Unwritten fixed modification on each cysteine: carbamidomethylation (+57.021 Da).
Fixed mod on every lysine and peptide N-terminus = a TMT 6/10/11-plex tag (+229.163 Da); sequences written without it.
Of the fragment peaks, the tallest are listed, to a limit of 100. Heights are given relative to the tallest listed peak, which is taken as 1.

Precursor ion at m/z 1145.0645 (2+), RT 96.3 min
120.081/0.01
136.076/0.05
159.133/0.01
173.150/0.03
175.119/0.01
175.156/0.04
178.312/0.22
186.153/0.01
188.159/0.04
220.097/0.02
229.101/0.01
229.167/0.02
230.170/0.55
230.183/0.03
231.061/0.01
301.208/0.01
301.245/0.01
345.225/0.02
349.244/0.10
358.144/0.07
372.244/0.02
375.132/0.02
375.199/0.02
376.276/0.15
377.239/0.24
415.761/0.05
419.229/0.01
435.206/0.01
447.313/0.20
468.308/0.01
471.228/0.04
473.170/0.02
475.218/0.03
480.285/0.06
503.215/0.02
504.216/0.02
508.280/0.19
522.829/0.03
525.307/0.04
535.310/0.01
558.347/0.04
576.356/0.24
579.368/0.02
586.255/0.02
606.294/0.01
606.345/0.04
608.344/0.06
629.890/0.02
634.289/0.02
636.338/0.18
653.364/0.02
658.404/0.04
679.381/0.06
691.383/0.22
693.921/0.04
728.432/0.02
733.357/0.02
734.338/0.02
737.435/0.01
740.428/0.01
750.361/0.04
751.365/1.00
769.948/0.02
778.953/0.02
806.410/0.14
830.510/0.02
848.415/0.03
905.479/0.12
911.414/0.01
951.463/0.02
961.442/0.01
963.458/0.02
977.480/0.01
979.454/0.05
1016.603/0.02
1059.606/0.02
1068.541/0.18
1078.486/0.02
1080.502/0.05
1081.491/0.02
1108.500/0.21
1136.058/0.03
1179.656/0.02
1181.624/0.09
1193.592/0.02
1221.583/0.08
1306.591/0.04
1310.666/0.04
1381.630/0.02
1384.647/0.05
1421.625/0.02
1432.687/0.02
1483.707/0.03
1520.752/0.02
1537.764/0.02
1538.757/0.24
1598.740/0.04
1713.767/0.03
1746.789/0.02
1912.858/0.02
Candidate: FMQDPMEIYVDDEAK
Probability correct: 0.99
Mods: only the fixed ones
Molecular formula: C96[13C]8H159N19[15N]2O32S2
Theoretical neutral mass: 2288.1111 Da
Matched intensity: 77%
Bond coverage: 14 of 14
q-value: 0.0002
Measured neutral mass: 2288.114 Da
Annotation: 120.081 immonium F, 136.076 immonium Y, 229.101 internal-PM, 230.170 intact tag, 231.061 internal-DD, 349.244 a(1), 358.144 internal-PME, 375.132 internal-MQD, 376.276 y(1), 377.239 b(1), 447.313 y(2), 471.228 internal-PMEI, 473.170 internal-DPME, 480.285 a(2), 508.280 b(2), 558.347 y(3)-H2O, 576.356 y(3), 608.344 a(3), 634.289 internal-PMEIY, 636.338 b(3), 691.383 y(4), 733.357 b(4)-H2O, 734.338 b(4)-NH3, 751.365 b(4), 806.410 y(5), 848.415 b(5), 905.479 y(6), 951.463 a(6), 961.442 b(6)-H2O, 979.454 b(6), 1068.541 y(7), 1080.502 a(7), 1108.500 b(7), 1136.058 p-H2O++, 1181.624 y(8), 1193.592 a(8), 1221.583 b(8), 1310.666 y(9), 1384.647 b(9), 1483.707 b(10), 1520.752 y(11)-H2O, 1538.757 y(11), 1598.740 b(11), 1713.767 b(12)

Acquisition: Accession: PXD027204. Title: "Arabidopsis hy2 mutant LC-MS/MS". The sample originates from Arabidopsis thaliana. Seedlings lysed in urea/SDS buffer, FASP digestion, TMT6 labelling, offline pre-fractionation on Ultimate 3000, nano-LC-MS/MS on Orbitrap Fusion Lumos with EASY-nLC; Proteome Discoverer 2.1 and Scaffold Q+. Experimental condition: strain: Col-4; material: seedlings; genotype: wild type; medium: half-strength Murashige and Skoog, 1% sucrose, agar; fraction: 5. The proteins had been digested by trypsin. The spectra come from Orbitrap Fusion Lumos, and fragmentation was by HCD.